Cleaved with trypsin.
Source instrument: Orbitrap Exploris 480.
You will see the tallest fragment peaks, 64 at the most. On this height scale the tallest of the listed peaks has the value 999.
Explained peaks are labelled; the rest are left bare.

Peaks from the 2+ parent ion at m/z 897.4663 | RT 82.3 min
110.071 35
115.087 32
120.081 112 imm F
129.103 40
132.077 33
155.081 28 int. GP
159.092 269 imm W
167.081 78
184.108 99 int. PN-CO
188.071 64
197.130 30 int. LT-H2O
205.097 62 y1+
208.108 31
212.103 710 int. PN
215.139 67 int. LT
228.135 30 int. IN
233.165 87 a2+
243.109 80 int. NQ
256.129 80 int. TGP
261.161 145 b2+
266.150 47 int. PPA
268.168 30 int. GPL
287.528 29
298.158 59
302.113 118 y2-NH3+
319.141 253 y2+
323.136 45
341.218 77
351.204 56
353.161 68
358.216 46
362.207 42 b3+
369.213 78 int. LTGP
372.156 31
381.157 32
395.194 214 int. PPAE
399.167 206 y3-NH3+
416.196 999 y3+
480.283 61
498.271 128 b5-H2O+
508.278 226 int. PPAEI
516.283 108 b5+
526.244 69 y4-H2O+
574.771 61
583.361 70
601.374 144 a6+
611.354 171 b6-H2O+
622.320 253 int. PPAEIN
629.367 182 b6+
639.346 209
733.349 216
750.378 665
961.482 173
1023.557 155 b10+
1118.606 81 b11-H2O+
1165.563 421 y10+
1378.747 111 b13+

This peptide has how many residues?
16 residues in total.

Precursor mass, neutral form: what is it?
1792.918 Da [(m/z − 1.00728) × 2].

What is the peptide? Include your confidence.
1) FLTGPLPPAEINQPNW (confidence 0.99)

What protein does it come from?
Zona pellucida sperm-binding protein 3 (ZP3, A0AAD8FWR2, Acipenser oxyrinchus), residues 367 to 382.

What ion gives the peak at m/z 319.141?
At m/z 319.141: y2+, corresponding to the last 2 residues (NW), charge 1+.